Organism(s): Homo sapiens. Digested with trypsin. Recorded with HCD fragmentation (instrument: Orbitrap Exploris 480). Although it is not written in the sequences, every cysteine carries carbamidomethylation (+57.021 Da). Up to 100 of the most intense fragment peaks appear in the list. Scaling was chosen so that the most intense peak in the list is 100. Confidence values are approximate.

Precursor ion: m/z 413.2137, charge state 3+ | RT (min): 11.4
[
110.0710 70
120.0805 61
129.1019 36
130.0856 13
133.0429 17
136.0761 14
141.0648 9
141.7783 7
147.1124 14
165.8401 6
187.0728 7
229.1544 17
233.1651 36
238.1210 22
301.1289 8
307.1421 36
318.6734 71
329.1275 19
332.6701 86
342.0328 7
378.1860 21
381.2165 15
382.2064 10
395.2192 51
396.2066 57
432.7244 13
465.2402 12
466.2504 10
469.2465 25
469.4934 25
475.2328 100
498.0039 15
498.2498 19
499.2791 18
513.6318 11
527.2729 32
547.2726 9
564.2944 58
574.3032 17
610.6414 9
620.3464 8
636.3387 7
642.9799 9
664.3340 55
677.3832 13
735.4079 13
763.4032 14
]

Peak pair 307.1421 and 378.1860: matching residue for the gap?
The gap is 71.0439, which matches alanine (A), residue mass 71.0371.

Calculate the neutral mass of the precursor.
A neutral mass of 1236.619 Da follows from (m/z − 1.00728) × 3.

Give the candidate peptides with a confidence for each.
RPCLHVPACK - 99%

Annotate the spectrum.
imm H = 110.0710 | y1-H2O = 129.1019 | y1-NH3 = 130.0856 | imm C(cam) = 133.0429 | y1 = 147.1124 | y4^2+ = 238.1210 | y2 = 307.1421 | internal-PAC = 329.1275 | b5^2+ = 332.6701 | y3 = 378.1860 | b6^2+ = 382.2064 | b8^2+ = 466.2504 | y4 = 475.2328 | a4 = 499.2791 | b4 = 527.2729 | y5 = 574.3032 | a5 = 636.3387 | b5 = 664.3340 | a6 = 735.4079 | b6 = 763.4032

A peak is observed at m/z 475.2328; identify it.
Identity of m/z 475.2328: y4 - the last 4 residues (PACK), charge 1+.